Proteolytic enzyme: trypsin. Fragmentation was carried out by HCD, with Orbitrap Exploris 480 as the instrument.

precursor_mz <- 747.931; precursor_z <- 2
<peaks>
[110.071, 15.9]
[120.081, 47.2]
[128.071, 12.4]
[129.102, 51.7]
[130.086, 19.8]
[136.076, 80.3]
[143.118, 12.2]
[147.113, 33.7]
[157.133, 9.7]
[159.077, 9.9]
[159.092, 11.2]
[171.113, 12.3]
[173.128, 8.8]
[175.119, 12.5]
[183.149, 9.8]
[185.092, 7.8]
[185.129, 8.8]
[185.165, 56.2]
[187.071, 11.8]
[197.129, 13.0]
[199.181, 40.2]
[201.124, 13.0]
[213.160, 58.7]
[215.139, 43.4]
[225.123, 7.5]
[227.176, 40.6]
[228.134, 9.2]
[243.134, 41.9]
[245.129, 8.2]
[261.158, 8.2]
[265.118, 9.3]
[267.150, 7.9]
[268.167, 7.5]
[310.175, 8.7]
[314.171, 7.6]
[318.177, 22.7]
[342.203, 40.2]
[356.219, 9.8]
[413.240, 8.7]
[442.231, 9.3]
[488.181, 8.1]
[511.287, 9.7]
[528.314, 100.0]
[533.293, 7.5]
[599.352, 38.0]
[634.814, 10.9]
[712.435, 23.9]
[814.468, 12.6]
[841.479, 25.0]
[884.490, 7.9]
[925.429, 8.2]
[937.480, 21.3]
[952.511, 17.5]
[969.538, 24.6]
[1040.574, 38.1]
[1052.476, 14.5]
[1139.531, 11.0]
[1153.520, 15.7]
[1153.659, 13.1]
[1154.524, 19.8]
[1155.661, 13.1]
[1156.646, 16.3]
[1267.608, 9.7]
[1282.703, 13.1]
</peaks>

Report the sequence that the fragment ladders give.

The 2+ precursor ion, m/z 747.931, has neutral mass 1493.847 Da.

In the y series, reading runs from the C-terminus and begins at water plus a proton (19.018):
y1 147.113: +128.095 = K
y2 261.158: +114.045 = N
y3 318.177: +57.019 = G
y5 528.314: +210.137 = a gap that may be L/I + P (this step gives no order)
y6 599.352: +71.038 = A
y7 712.435: +113.083 = L/I
y8 841.479: +129.044 = E
y9 969.538: +128.059 = Q
y10 1040.574: +71.036 = A
y11 1153.659: +113.085 = L/I
y12 1282.703: +129.044 = E
Going from the last y ion to the whole peptide (MH+): 212.15 = a gap that may be L/I + V (this step gives no order)

b ions in order from the N-terminus, measured from a proton (1.007):
b2 213.160: +212.153 = a gap that may be L/I + V (this step gives no order)
b3 342.203: +129.043 = E

Together the steps give {212.153}ELAQELA{210.137}GNK, with each open stretch written as its mass. L stands for leucine or isoleucine, which have the same mass.

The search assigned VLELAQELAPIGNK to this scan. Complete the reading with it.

Gap 212.153 -> VL (212.152)
Gap 210.137 -> PI (210.137)
The whole peptide comes to 1493.845 Da, against 1493.847 measured.

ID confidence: 99%
Peaks accounted for:
129.10 y1-H2O+
130.09 y1-NH3+
143.12 int IG-CO
147.11 y1+
157.13 int LA-CO
171.11 int IG
185.13 int LA
185.17 a2+
213.16 b2+
215.14 int LE-CO
225.12 int LE-H2O
243.13 int LE
261.16 y2+
268.17 int PIG
314.17 int ELA
318.18 y3+
342.20 b3+
356.22 int LEL
442.23 int ELAQ
511.29 y5-NH3+
528.31 y5+
599.35 y6+
712.44 y7+
841.48 y8+
952.51 y9-NH3+
969.54 y9+
1040.57 y10+
1153.66 y11+
1282.70 y12+